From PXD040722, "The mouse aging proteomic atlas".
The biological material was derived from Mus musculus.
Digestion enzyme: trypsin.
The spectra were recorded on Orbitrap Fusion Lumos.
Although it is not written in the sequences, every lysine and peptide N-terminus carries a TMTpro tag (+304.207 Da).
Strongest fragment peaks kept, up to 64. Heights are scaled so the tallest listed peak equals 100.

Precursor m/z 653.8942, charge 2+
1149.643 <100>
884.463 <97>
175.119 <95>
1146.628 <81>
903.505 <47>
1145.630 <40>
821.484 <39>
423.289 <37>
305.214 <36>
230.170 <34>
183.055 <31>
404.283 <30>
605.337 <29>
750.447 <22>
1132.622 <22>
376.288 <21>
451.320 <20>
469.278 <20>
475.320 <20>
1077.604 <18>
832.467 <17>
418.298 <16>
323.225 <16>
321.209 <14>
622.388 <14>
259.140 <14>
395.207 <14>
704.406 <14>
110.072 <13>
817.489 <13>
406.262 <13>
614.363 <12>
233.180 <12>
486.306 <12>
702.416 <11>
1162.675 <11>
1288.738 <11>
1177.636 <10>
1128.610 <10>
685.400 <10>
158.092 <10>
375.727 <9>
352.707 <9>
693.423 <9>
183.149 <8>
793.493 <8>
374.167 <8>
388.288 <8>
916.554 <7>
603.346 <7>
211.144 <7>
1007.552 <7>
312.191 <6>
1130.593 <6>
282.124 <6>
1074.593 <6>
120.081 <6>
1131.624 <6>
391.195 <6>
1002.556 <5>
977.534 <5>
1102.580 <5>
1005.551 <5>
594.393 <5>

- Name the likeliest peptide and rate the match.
  VAFAGAPITR, probability 0.99

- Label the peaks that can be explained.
  120.081 imm F, 158.092 y1-NH3, 175.119 y1, 259.140 y2-NH3, 305.214 cleaved tag, 312.191 internal-PIT, 376.288 a1, 404.283 b1, 469.278 y4-NH3, 475.320 b2, 486.306 y4, 594.393 a3, 614.363 y6, 622.388 b3, 685.400 y7, 693.423 b4, 750.447 b5, 793.493 a6, 821.484 b6, 832.467 y8, 903.505 y9

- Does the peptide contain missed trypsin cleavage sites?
  No missed cleavages.

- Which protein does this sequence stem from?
  Filamin-C (Flnc, Q8VHX6), residues 453 to 462.